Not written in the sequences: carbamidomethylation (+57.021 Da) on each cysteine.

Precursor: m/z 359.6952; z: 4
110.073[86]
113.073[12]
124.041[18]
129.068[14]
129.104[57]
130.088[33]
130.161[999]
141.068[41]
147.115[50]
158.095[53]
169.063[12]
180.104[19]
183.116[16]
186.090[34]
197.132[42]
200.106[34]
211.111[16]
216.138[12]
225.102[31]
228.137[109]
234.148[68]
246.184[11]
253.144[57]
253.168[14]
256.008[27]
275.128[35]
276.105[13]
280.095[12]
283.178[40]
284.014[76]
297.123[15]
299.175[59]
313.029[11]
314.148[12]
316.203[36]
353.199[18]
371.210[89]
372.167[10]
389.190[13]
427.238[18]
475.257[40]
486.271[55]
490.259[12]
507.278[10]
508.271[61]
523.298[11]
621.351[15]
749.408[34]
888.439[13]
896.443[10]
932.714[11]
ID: INAQIM[+15.9949]QLHHSK 0.99
Modified residues: oxidation on M6
Chemical formula: C61H102N20O18S
Calculated monoisotopic mass: 1434.7402 Da
Mass error: +8.0 ppm
Matched intensity: 30%
From protein: Superoxide dismutase [Mn], mitochondrial (SOD2, P04179)
Taxon: Homo sapiens
Residues the ladder does not order: I1-N2
Fragment assignments:
110.073[86] [imm. H]
113.073[12] [n/a]
124.041[18] [n/a]
129.068[14] [n/a]
129.104[57] [y1-H2O]
130.088[33] [y1-NH3]
130.161[999] [n/a]
141.068[41] [n/a]
147.115[50] [y1]
158.095[53] [n/a]
169.063[12] [n/a]
180.104[19] [n/a]
183.116[16] [n/a]
186.090[34] [n/a]
197.132[42] [n/a]
200.106[34] [n/a]
211.111[16] [b2-NH3]
216.138[12] [y2-H2O]
225.102[31] [n/a]
228.137[109] [b2]
234.148[68] [y2]
246.184[11] [n/a]
253.144[57] [n/a]
253.168[14] [n/a]
256.008[27] [n/a]
275.128[35] [n/a]
276.105[13] [n/a]
280.095[12] [n/a]
283.178[40] [n/a]
284.014[76] [n/a]
297.123[15] [n/a]
299.175[59] [b3]
313.029[11] [n/a]
314.148[12] [int(NAQ)]
316.203[36] [n/a]
353.199[18] [y3-H2O]
371.210[89] [y3]
372.167[10] [n/a]
389.190[13] [int(QIM[+15.9949])]
427.238[18] [b4]
475.257[40] [n/a]
486.271[55] [n/a]
490.259[12] [y4-H2O]
507.278[10] [n/a]
508.271[61] [y4]
523.298[11] [b5-NH3]
621.351[15] [y5]
749.408[34] [y6]
888.439[13] [n/a]
896.443[10] [y7]
932.714[11] [n/a]

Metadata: The sample originates from Homo sapiens. The method of fragmentation was HCD.